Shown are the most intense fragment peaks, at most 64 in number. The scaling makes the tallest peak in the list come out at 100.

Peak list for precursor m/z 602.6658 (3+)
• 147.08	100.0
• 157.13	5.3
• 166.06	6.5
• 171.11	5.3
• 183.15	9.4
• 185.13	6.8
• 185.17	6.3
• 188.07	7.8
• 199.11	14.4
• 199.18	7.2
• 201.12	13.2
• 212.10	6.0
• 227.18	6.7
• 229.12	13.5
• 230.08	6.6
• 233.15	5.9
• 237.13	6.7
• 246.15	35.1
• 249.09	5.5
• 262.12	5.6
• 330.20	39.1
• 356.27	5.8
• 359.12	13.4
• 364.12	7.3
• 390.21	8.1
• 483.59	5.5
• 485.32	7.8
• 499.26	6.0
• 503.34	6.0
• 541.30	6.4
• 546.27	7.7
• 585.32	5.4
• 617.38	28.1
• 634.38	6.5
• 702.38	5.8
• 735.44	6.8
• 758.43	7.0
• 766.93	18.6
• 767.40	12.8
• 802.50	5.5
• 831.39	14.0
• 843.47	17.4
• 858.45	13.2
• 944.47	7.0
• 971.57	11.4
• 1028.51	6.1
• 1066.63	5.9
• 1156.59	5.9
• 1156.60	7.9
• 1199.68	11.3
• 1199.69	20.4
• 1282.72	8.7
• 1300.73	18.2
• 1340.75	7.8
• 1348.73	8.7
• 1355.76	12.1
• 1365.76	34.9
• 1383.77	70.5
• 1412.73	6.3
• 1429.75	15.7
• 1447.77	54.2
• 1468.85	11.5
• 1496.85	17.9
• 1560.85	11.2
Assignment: KVKFNPEKIDTM(ox)IVQ (prob. 99%)
Calculated monoisotopic mass: 1804.9757 Da | Precursor mass error: -0.1 ppm | Share of listed intensity explained: 51% | Measured neutral mass: 1804.976 Da | Termini: one end was not made by the enzyme
Interpreted peaks:
• 147.08	100.0 <y1>
• 157.13	5.3 <?>
• 166.06	6.5 <?>
• 171.11	5.3 <?>
• 183.15	9.4 <?>
• 185.13	6.8 <?>
• 185.17	6.3 <?>
• 188.07	7.8 <?>
• 199.11	14.4 <?>
• 199.18	7.2 <?>
• 201.12	13.2 <?>
• 212.10	6.0 <?>
• 227.18	6.7 <?>
• 229.12	13.5 <y2-NH3>
• 230.08	6.6 <?>
• 233.15	5.9 <?>
• 237.13	6.7 <?>
• 246.15	35.1 <y2>
• 249.09	5.5 <?>
• 262.12	5.6 <?>
• 330.20	39.1 <?>
• 356.27	5.8 <b3>
• 359.12	13.4 <?>
• 364.12	7.3 <int(DTM(ox))>
• 390.21	8.1 <int(KFN)>
• 483.59	5.5 <?>
• 485.32	7.8 <b4-H2O>
• 499.26	6.0 <?>
• 503.34	6.0 <b4>
• 541.30	6.4 <?>
• 546.27	7.7 <?>
• 585.32	5.4 <?>
• 617.38	28.1 <b5>
• 634.38	6.5 <?>
• 702.38	5.8 <?>
• 735.44	6.8 <?>
• 758.43	7.0 <?>
• 766.93	18.6 <?>
• 767.40	12.8 <?>
• 802.50	5.5 <?>
• 831.39	14.0 <?>
• 843.47	17.4 <b7>
• 858.45	13.2 <?>
• 944.47	7.0 <?>
• 971.57	11.4 <b8>
• 1028.51	6.1 <?>
• 1066.63	5.9 <b9-H2O>
• 1156.59	5.9 <?>
• 1156.60	7.9 <?>
• 1199.68	11.3 <b10>
• 1199.69	20.4 <?>
• 1282.72	8.7 <b11-H2O>
• 1300.73	18.2 <b11>
• 1340.75	7.8 <?>
• 1348.73	8.7 <?>
• 1355.76	12.1 <?>
• 1365.76	34.9 <?>
• 1383.77	70.5 <b12-CH4SO>
• 1412.73	6.3 <?>
• 1429.75	15.7 <b12-H2O>
• 1447.77	54.2 <b12>
• 1468.85	11.5 <?>
• 1496.85	17.9 <b13-CH4SO>
• 1560.85	11.2 <b13>

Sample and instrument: Source species: Caenorhabditis elegans. Sample details: strain: syp-4::ha(ie29); gfp::cosa-1(meIs8); genotype: HA-tagged SYP-4, GFP-tagged COSA-1; material: meiotic nuclei from germline; time: young adult (48 hours after L1); medium: peptone-enriched nematode growth medium with E. coli OP50; treatment: bait: anti-HA antibody (SYP-4::HA); extract: anti-HA immunoprecipitation, in-gel digestion. Proteolysis was carried out with chymotrypsin.